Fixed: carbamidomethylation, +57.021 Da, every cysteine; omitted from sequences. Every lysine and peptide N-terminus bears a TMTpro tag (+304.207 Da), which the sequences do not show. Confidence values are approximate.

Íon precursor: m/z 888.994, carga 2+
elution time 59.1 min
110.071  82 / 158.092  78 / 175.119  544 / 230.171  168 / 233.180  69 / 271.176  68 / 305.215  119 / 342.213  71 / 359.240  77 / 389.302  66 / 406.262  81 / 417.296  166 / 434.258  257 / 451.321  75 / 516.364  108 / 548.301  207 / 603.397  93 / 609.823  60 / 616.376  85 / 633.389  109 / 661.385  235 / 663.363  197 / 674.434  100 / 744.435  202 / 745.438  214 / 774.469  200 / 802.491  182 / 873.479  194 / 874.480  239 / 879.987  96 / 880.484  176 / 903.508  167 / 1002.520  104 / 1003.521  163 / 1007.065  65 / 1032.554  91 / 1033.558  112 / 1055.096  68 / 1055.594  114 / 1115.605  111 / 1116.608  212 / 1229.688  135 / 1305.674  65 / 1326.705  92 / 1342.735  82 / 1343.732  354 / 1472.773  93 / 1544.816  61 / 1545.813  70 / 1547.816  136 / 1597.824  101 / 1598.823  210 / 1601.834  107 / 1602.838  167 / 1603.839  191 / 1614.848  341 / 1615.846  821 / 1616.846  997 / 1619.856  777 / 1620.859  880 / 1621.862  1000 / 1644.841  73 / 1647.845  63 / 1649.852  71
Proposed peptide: ENLLEEQGSIALR with an M+1 precursor (prob. 90%)
Mods: only the fixed ones | Molecular formula: C70[13C]7H131N19[15N]2O26 | Calculated mass: 1774.9750 Da | Matched intensity: 38% | Cleavages seen: 9 of 12 | From protein: Spectrin alpha chain, non-erythrocytic 1 (SPTAN1, Q13813) | Organism: Homo sapiens
Peak annotations: 158.092 y1-17; 175.119 y1; 271.176 y2-17; 305.215 intact tag; 342.213 y3-17; 359.240 y3; 406.262 a1; 434.258 b1; 548.301 b2; 616.376 y6; 633.389 a3; 661.385 b3; 663.363 y12-17^2; 744.435 y7; 745.438 y7 13C; 774.469 b4; 873.479 y8; 874.480 y8 13C; 879.987 p-17^2; 880.484 p-17^2 13C; 903.508 b5; 1002.520 y9; 1003.521 y9 13C; 1032.554 b6; 1033.558 b6 13C; 1115.605 y10; 1116.608 y10 13C; 1342.735 y12; 1343.732 y12 13C

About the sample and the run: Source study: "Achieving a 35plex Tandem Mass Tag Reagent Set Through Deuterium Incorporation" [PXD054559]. The analysed material came from Homo sapiens. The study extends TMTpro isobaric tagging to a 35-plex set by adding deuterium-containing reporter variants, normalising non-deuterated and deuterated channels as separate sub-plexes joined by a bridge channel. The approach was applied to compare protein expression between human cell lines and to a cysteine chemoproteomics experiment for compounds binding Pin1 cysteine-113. Experimental condition: material: cells. Digestion enzyme: trypsin. Acquired with HCD fragmentation.